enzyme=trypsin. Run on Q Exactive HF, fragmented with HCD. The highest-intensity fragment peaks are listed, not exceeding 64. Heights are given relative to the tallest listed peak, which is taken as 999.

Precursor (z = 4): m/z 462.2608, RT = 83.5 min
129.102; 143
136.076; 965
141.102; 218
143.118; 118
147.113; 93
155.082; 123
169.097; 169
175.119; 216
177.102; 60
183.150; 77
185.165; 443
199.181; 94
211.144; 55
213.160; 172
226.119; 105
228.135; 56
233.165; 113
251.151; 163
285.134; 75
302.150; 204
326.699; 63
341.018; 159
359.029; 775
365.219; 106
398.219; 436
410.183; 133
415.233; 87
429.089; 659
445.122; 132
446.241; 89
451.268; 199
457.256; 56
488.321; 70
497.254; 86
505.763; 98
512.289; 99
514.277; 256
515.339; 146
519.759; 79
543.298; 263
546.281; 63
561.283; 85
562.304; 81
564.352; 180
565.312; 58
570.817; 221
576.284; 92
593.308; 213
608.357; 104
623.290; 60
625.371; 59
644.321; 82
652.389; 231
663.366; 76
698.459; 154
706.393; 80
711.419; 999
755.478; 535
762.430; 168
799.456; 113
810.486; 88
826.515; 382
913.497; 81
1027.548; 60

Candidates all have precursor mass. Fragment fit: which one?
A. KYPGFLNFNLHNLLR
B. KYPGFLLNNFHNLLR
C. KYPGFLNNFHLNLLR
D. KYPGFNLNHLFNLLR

Option B. How many b and y ions does each candidate match? 8 for A, 12 for B, 6 for C and 4 for D.

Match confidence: secure
Assignments: 175.119 -> y1+ +R | 652.389 -> y5+ | 326.699 -> y5++ | 799.456 -> y6+ +F | 913.497 -> y7+ +N | 457.256 -> y7++ | 1027.548 -> y8+ +N | 514.277 -> y8++ | 570.817 -> y9++ +L | 446.241 -> b4+ | 593.308 -> b5+ +F | 706.393 -> b6+ +L | 505.763 -> y8-NH3++ | 562.304 -> y9-NH3++ | 576.284 -> b5-NH3+ | 565.312 -> a5+ | 302.150 -> internal PGF | 415.233 -> internal PGFL | 136.076 -> Y immonium